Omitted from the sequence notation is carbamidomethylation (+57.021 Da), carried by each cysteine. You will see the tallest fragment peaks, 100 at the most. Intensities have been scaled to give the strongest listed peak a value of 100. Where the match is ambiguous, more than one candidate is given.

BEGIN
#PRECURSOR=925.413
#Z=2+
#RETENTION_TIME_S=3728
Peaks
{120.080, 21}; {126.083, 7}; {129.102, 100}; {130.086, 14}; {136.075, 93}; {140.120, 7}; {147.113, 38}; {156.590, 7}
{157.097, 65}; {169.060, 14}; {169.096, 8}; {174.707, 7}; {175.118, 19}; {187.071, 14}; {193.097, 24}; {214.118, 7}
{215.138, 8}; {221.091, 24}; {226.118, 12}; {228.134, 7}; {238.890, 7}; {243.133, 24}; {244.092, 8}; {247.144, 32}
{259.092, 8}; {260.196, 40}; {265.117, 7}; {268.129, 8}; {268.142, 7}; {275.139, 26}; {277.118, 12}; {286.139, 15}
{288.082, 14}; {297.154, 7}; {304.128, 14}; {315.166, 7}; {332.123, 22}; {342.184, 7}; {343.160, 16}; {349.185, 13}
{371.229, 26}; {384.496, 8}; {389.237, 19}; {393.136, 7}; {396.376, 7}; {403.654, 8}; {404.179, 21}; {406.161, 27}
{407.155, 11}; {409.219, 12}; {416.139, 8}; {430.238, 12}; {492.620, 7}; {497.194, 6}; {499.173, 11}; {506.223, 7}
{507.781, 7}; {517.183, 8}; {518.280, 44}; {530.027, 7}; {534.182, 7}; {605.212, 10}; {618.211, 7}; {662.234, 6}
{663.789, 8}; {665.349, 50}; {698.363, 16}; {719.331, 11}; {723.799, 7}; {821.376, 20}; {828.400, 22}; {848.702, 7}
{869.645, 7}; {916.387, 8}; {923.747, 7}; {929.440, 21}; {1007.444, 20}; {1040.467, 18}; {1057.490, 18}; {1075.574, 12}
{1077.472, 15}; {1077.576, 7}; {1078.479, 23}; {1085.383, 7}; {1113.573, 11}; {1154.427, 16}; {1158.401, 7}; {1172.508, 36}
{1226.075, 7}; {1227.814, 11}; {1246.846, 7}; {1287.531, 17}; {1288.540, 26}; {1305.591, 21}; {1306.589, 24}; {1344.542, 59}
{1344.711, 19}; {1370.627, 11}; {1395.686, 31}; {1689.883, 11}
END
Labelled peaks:
129.102  a_2
136.075  imm(Y)
157.097  b_2
665.349  y_5
518.280  y_4
260.196  y_2
147.113  y_1
406.161  int. FEE
371.229  y_3-H2O
120.080  imm(F)
389.237  y_3
343.160  b_4
286.139  b_3
130.086  y_1-NH3
288.082  int. GN[+0.9840]D
407.155  int. EGYG
268.129  b_3-H2O
663.789  y_11-H2O++
416.139  int. GN[+0.9840]DQ
393.136  int. GYGN[+0.9840]
506.223  b_5
315.166  a_4
Peptide call: GVEGYGN[+0.9840]DQTYFEEIK, likely; else GVEGYGNDQ[+0.9840]TYFEEIK, unlikely
Localization is not certain.
Protein's organism: Homo sapiens; Neutral mass: 1848.811 Da

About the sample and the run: Species sampled: Homo sapiens. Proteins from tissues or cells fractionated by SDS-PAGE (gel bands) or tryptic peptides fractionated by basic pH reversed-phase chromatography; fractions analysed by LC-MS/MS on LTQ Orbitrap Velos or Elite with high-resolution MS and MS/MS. The sample: clinical group: histologically normal; time: adult; material: CD8+ T cells; extract: basic reversed-phase peptide fractionation; method: basic reversed-phase fractionation, LTQ Orbitrap Elite; fraction: 21. Digestion was done with trypsin. Acquired with HCD fragmentation.